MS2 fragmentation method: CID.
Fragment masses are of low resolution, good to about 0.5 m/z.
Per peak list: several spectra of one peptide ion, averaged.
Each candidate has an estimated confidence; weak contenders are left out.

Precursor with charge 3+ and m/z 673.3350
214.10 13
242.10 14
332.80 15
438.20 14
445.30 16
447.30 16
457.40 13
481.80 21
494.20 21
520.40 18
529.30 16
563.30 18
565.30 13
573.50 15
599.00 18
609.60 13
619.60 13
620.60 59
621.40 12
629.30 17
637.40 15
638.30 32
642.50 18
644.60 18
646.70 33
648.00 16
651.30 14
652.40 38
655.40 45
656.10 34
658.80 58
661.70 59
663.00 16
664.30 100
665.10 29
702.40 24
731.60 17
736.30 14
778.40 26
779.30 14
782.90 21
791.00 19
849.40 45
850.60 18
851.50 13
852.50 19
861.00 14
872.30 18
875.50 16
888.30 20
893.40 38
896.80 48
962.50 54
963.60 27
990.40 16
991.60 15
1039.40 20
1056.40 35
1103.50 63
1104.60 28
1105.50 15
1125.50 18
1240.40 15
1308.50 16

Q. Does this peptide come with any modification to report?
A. No reportable modification.

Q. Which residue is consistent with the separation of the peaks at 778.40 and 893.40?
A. The residue mass of aspartate (D) is 115.03, which matches the gap of 115.00.

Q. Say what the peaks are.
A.
y3 +YQK: 438.20
y5 +PE: 664.30
y5++: 332.80
y6 +N: 778.40
y7 +D: 893.40
y7++: 447.30
y8 +Y: 1056.40
y10++ +FL: 658.80
y13++ +FEQ: 861.00
y14++ +A: 896.80
b4: 445.30
b6 +EQ: 702.40
b7 +F: 849.40
b8 +L: 962.50
b8++: 481.80
b9 +Y: 1125.50
b9++: 563.30
b10++ +D: 620.60
b13++ +NPE: 791.00
b14++ +Y: 872.30
y8-NH3: 1039.40
y6 iso1: 779.30
b7 iso1: 850.60
b8 iso1: 963.60

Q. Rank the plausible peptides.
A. LLAFEQFLYDNPEYQK [very strong]

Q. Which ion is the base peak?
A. The peak at m/z 664.30 comes from y5, that is, the last 5 residues (PEYQK), charge 1+.

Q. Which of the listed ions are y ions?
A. y3, y5, y6, y7, y8, y10, y13 and y14.